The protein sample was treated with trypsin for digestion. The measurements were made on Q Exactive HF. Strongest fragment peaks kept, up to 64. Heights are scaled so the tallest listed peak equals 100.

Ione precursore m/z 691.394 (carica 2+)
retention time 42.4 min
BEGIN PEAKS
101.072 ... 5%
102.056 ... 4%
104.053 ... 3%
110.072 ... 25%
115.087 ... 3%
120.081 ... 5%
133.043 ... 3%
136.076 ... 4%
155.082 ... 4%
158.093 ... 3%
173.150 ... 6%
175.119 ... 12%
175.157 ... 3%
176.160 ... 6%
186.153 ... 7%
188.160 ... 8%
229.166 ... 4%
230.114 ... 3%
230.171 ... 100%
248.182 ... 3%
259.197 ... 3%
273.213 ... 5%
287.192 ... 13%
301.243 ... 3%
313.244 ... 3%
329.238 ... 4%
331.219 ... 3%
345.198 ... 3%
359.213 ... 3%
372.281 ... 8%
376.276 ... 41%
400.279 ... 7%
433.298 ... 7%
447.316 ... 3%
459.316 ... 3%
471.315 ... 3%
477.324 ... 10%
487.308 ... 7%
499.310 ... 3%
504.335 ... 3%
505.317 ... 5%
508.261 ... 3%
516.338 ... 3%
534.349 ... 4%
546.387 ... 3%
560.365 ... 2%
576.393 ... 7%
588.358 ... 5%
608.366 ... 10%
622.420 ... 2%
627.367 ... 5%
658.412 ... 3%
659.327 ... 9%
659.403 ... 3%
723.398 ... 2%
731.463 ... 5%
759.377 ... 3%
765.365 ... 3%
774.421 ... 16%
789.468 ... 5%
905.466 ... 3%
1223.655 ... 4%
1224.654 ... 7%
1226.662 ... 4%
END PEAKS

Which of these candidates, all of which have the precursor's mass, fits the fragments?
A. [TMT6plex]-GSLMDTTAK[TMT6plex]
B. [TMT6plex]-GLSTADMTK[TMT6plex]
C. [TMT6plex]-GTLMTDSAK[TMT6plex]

Best fit: B
Ion matches (b and y): 4 for A, 11 for B and 4 for C.

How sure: very strong, 99%
Ion assignments: 376.276 y_1 +K[TMT6plex], 477.324 y_2 +T, 608.366 y_3 +M, 723.398 y_4 +D, 287.192 b_1 +[TMT6plex]-G, 400.279 b_2 +L, 487.308 b_3 +S, 588.358 b_4 +T, 659.403 b_5 +A, 774.421 b_6 +D, 905.466 b_7 +M, 259.197 a_1, 372.281 a_2, 459.316 a_3, 560.365 a_4, 104.053 imm. M, 230.171 intact tag